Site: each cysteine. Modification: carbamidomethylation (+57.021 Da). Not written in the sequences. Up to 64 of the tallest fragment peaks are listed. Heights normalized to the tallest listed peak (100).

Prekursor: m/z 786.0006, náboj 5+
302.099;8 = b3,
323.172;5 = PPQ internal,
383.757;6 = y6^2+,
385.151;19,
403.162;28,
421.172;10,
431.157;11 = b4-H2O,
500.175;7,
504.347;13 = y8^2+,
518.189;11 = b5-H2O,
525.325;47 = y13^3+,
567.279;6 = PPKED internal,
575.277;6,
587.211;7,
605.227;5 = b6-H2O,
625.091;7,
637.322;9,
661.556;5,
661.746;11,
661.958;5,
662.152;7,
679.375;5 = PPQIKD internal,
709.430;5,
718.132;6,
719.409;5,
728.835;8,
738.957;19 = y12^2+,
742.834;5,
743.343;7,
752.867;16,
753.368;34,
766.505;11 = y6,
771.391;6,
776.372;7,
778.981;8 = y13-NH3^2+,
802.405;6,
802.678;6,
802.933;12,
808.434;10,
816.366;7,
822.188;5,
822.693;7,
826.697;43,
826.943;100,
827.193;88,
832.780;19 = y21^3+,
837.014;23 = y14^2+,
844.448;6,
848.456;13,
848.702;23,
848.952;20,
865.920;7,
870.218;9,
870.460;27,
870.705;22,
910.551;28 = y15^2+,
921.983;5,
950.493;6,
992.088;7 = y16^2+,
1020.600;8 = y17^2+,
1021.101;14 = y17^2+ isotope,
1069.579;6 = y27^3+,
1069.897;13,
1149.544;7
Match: EN[+0.9840]GFSSPPQIKDEPEDDGYFVPPKEDIKPLKRPR
Reliability: 90%
Modifications: deamidation on N2 | Precursor mass error: +3.4 ppm | Bond coverage: 11 of 33 | Precursor neutral mass: 3924.967 Da | Order taken from the database: E1-G3, F4-P7, P8-E13, P14-D17, P23-D26, I27-K28, P29-R34

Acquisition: In terms of species, the sample is from Homo sapiens. Digested with trypsin. The fragments were produced by HCD.